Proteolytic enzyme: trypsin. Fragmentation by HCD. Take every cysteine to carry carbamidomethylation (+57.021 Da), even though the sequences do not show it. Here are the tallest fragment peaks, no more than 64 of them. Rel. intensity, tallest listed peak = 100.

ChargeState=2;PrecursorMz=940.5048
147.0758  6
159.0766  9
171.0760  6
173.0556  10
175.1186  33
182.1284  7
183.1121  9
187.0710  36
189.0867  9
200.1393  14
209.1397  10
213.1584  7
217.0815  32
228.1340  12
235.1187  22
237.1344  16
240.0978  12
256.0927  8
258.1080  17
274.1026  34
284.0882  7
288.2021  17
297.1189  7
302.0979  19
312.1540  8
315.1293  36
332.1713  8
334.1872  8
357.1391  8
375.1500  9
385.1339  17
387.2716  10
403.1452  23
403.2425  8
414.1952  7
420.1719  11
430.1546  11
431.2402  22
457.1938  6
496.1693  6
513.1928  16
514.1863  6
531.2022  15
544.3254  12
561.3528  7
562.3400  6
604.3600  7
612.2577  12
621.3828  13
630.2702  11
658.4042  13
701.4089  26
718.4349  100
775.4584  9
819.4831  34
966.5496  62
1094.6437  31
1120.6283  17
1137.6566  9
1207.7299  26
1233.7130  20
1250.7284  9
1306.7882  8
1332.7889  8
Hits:
1. TDGEQVLK(+43.01)FTPPHVIR (0.90)
Modified residues: carbamylation on K8
Theoretical neutral mass: 1878.9952 Da
Bond coverage: 13 of 15
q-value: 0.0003
Precursor neutral mass: 1878.995 Da
Peak assignments: 718.4349 is y6, 966.5496 is y8, 187.0710 is int. GE, 315.1293 is int. GEQ, 819.4831 is y7, 274.1026 is b3, 175.1186 is y1, 217.0815 is b2, 701.4089 is y6-NH3, 403.1452 is b4, 235.1187 is int. PH, 431.2402 is int. PPHV, 1233.7130 is y10-NH3, 302.0979 is int. DGE, 385.1339 is b4-H2O, 258.1080 is int. EQ, 1120.6283 is y9-NH3, 288.2021 is y2, 237.1344 is int. HV, 513.1928 is b5-H2O, 531.2022 is b5, 200.1393 is int. QV-CO, 621.3828 is y5, 240.0978 is int. EQ-H2O, 544.3254 is int. PPHVI, 612.2577 is b6-H2O, 228.1340 is int. QV, 630.2702 is b6, 430.1546 is int. DGEQ, 209.1397 is int. HV-CO, 387.2716 is y3, 173.0556 is int. DG, 1250.7284 is y10, 189.0867 is a2, 375.1500 is a4, 159.0766 is int. GE-CO, 1137.6566 is y9, 256.0927 is b3-H2O, 332.1713 is int. PPH, 334.1872 is int. PHV, 297.1189 is int. GEQ-H2O, 414.1952 is int. GEQV, 604.3600 is y5-NH3, 213.1584 is int. VL, 284.0882 is int. DGE-H2O